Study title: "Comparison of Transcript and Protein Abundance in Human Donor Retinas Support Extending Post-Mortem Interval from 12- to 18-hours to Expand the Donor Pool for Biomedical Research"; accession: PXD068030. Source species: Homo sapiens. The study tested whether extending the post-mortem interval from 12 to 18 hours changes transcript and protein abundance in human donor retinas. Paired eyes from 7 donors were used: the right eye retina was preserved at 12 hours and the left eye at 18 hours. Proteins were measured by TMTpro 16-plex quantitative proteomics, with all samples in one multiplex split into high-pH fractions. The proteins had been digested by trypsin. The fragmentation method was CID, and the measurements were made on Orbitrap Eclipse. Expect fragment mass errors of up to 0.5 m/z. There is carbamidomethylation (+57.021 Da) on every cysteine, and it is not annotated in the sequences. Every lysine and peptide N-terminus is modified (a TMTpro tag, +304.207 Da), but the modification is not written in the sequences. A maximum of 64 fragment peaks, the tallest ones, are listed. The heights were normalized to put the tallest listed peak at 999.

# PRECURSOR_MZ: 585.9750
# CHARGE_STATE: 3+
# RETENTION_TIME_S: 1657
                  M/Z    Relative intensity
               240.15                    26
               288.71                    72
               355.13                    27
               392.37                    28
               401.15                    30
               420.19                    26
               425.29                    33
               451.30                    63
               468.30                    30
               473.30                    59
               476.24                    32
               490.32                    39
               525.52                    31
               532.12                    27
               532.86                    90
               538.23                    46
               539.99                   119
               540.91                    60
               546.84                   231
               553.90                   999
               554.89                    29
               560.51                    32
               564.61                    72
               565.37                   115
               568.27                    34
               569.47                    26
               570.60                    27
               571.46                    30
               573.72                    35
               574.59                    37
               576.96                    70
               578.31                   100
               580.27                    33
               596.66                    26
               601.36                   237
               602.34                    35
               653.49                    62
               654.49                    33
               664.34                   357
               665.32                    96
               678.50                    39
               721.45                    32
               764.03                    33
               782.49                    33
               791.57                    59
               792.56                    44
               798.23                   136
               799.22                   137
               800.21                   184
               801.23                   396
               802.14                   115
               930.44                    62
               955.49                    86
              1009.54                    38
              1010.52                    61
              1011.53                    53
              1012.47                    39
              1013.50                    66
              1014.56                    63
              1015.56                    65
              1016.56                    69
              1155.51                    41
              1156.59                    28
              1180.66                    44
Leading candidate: PAQPQEHPFASSR - 99%
PTMs: only the fixed ones
Monoisotopic mass: 1754.9025 Da
Bond coverage: 7 of 12
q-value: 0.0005
Species: Homo sapiens
Residues whose order the peaks leave open: P1-A2, P4-Q5, P8-F9, A10-S12
Annotated peaks:
801.23 → y7
664.34 → y6
601.36 → b3
546.84 → b7(2+)
802.14 → y7 13C
578.31 → y10(2+)
665.32 → y6 13C
955.49 → b6
930.44 → y8
473.30 → b2
791.57 → b12(2+)
1155.51 → y10
602.34 → b3 13C
401.15 → y7(2+)
1156.59 → y10 13C
420.19 → y4